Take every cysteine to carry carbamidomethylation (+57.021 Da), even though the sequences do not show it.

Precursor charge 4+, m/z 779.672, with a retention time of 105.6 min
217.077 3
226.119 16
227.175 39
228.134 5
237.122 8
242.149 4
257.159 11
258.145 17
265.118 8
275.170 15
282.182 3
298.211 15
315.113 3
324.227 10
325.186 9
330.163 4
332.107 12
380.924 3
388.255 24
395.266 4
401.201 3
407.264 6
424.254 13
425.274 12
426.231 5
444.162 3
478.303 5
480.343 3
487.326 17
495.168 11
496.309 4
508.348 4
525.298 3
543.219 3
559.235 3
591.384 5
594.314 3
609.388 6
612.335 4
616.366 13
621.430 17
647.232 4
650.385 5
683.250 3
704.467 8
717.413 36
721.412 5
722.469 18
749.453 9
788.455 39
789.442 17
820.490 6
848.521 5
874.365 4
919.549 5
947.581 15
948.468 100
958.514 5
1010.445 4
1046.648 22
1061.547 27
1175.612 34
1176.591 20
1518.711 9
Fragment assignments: y2 +QK 275.170, y3 +I 388.255, y4 +V 487.326, y5 +E 616.366, y6 +T 717.413, y7 +A 788.455, y8 +C 948.468, y9 +L 1061.547, y10 +N 1175.612, b2 +II 227.175, b3 +A 298.211, b4 +P 395.266, b5 +L 508.348, b6 +L 621.430, b7 +T 722.469, b9 +PQ 947.581, b10 +V 1046.648, y2-H2O 257.159, y2-NH3 258.145, b7-H2O 704.467, PQ internal 226.119, QV internal 228.134, TY-CO internal 237.122, IQ internal 242.149, TY internal 265.118, IAP internal 282.182, PLL internal 324.227, PQV internal 325.186, TEV internal 330.163, TDD internal 332.107, ATEV internal 401.201, PQVV internal 424.254, PLLT internal 425.274, TPQV internal 426.231, YTDD internal 495.168, PQVVST internal 612.335, PLLTPQ internal 650.385
Peptide matches:
1. IIAPLLTPQVVSTYTDDINLCATEVIQK [0.99]
Mods: only the fixed ones
Molecular formula: C139H231N33O45S
Calculated monoisotopic mass: 3114.6523 Da
Intensity explained: 80%
Protein: Cytochrome P450 (SMACR_07680, A0A8S8ZZI7)
Residues: 102-129
Organism: Sordaria macrospora
Observed mass: 3114.659 Da

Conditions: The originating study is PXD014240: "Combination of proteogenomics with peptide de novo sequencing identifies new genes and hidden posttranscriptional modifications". Sample organism: Sordaria macrospora. Sample details: strain: R19027 (wild type); genotype: wild type; genome: PRJNA391581; material: mycelium; time: 7 days; medium: BMM liquid medium; method: trypsin digestion, pH 8. Protease: trypsin.